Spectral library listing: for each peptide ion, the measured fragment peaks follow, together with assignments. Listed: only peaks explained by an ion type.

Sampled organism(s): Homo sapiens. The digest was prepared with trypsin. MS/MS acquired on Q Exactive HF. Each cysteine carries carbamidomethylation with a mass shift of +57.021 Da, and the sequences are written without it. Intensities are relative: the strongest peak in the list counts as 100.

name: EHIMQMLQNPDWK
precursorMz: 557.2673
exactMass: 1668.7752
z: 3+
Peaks
(147.112,24) = y(1); (159.091,96) = immonium W; (213.086,25) = internal-PD; (243.107,15) = internal-QN; (249.097,50) = b(2)-H2O;
(267.108,70) = b(2); (333.192,100) = y(2); (362.181,30) = b(3)-H2O; (380.191,93) = b(3); (545.270,62) = y(4);
(621.280,15) = b(5)-H2O; (639.289,85) = b(5); (659.307,24) = y(5); (770.333,83) = b(6); (787.368,20) = y(6)
//
Match confidence: 0.99

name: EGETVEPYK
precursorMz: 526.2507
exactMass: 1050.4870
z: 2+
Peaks
(147.112,29) = y(1); (159.075,6) = a(2); (169.061,26) = b(2)-H2O; (173.128,14) = internal-TV-CO; (183.112,2) = internal-TV-H2O;
(187.072,11) = b(2); (201.123,7) = internal-TV; (203.104,2) = internal-ET-CO; (213.087,11) = internal-ET-H2O; (229.117,4) = internal-VE;
(231.097,5) = internal-ET; (233.128,24) = internal-PY-CO; (261.123,16) = internal-PY; (288.116,2) = a(3); (292.165,6) = y(2)-H2O;
(298.103,13) = b(3)-H2O; (310.176,29) = y(2); (330.165,1) = internal-ETV; (389.216,5) = y(3)-H2O; (399.150,18) = b(4)-H2O;
(407.228,100) = y(3); (498.214,2) = b(5)-H2O; (518.260,58) = y(4)-H2O; (536.271,26) = y(4); (635.339,18) = y(5);
(736.388,28) = y(6); (922.457,7) = y(8)
//
Match confidence: 0.99

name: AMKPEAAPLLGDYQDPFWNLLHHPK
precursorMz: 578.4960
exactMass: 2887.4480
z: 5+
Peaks
(147.112,26) = y(1); (159.091,25) = immonium W; (169.097,19) = internal-AP; (175.089,8) = a(2); (183.149,34) = internal-PL-CO;
(201.087,7) = internal-EA; (211.144,25) = internal-PL; (217.133,29) = internal-PF-CO; (226.154,16) = y(2)-H2O; (227.101,16) = internal-PE;
(235.119,8) = internal-HP; (244.093,9) = internal-QD; (244.165,64) = y(2); (245.128,21) = internal-PF; (275.125,23) = internal-HH;
(282.180,20) = internal-APL; (286.139,18) = internal-LGD; (298.139,21) = internal-PEA; (369.175,30) = internal-PEAA; (381.220,36) = y(3);
(388.208,19) = internal-LHH; (426.235,7) = internal-KPEA; (431.205,7) = internal-PFW; (496.275,33) = internal-PLLGD; (518.279,27) = y(4);
(596.320,8) = y(9)^2+; (628.310,52) = b(6); (631.358,20) = y(5); (644.848,20) = y(10)^2+; (681.333,8) = b(7)-H2O;
(699.348,100) = b(7); (702.363,18) = y(11)^2+; (744.446,17) = y(6); (858.494,36) = y(7); (909.486,45) = b(9);
(1044.560,23) = y(8); (1191.632,9) = y(9); (1194.606,7) = b(12); (1288.678,16) = y(10)
//
Match confidence: 0.99